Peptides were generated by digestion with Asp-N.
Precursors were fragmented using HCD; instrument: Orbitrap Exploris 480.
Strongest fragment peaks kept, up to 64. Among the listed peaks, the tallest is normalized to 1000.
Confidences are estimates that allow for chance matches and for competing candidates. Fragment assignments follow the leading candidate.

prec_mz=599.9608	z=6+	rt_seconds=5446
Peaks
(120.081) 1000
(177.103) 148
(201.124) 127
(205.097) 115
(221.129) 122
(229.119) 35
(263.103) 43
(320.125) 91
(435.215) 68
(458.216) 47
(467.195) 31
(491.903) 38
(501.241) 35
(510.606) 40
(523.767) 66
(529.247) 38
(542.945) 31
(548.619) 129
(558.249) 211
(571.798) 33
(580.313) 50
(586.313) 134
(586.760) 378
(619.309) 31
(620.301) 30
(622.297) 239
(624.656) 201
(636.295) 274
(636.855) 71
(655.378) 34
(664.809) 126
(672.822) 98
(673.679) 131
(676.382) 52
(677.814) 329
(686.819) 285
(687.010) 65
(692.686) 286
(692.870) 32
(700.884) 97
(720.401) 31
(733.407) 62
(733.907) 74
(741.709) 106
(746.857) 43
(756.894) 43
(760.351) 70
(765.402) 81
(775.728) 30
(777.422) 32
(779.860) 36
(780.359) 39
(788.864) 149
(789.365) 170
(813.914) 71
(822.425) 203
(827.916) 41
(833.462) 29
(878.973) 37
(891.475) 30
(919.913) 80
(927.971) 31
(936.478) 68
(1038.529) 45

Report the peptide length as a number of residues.
It has 32 residues.

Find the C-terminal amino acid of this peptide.
It is cysteine (C).

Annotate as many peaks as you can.
y9++ (523.77); y10++ (580.31); y11++ (636.86); y12++ (700.88); y13++ (765.40); y13+++ (510.61); y14++ (822.43); y14+++ (548.62); y15++ (878.97); y15+++ (586.31); y16++ (936.48); y16+++ (624.66); y17+++ (673.68); y18++ (1038.53); y18+++ (692.69); y19+++ (741.71); b5 (501.24); b8++ (435.22); b10++ (558.25); b11++ (586.76); b12++ (636.30); b13++ (686.82); b13+++ (458.22); b14++ (760.35); b15++ (788.86); b17++ (919.91); y10-NH3++ (571.80); y13-NH3++ (756.89); y14-NH3++ (813.91); y16-NH3++ (927.97); b13-H2O++ (677.81); b15-H2O++ (779.86); b15-NH3++ (780.36); internal FG-CO (177.10); internal VT (201.12); internal FG (205.10); internal DI (229.12); internal FD (263.10); internal GFD (320.13); internal FGFD (467.20); imm. F (120.08); b15++ M+1 (789.37)

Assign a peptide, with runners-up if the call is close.
DSAARPRDMDGVTFGFDINEQLLSSGARRPRC(cam)
Certainty: high
Other possibilities: none found